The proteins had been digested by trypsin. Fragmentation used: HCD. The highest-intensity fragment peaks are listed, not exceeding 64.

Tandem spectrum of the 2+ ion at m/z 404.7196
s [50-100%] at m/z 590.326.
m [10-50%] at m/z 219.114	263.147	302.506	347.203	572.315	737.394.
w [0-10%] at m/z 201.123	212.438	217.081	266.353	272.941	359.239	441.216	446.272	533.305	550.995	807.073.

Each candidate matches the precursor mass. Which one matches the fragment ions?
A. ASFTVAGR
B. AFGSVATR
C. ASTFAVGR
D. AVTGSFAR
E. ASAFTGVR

B; AFGSVATR.

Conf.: high, 99%
Explained peaks: [(219.114, "b2"), (347.203, "y3"), (446.272, "y4"), (533.305, "y5"), (572.315, "y6-H2O"), (590.326, "y6"), (737.394, "y7")]